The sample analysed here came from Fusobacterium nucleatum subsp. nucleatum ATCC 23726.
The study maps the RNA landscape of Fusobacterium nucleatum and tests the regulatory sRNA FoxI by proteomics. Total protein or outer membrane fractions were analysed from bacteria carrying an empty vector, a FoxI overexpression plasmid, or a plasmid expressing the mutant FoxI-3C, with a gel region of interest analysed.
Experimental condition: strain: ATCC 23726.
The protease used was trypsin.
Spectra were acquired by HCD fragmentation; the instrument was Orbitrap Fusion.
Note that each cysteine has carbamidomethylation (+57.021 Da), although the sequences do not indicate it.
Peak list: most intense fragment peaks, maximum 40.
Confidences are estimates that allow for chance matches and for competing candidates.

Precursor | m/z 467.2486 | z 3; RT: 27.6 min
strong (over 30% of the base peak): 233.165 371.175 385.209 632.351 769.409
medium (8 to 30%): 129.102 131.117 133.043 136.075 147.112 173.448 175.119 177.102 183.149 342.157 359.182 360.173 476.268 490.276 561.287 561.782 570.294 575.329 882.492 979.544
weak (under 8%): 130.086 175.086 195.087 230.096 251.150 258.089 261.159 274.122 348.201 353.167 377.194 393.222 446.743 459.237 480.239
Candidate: FICPLHGVVW[+15.9949]R
Match probability: 90%
Theoretical neutral mass: 1398.7231 Da | Error: +0.6 ppm | Share of listed intensity explained: 78%
Ions assigned:
m/z 133.04: immonium C(cam)
m/z 175.12: y1
m/z 195.09: int. HG
m/z 230.10: int. CP-CO
m/z 233.17: a2
m/z 251.15: int. LH
m/z 258.09: int. CP
m/z 261.16: b2
m/z 274.12: int. IC
m/z 348.20: int. PLH
m/z 359.18: y2-H2O
m/z 371.18: int. ICP
m/z 377.19: y2
m/z 385.21: y6++
m/z 393.22: int. HGVV
m/z 459.24: y3-NH3
m/z 490.28: y8++
m/z 561.78: y9-NH3++
m/z 570.29: y9++
m/z 575.33: y4
m/z 632.35: y5
m/z 769.41: y6
m/z 882.49: y7
m/z 979.54: y8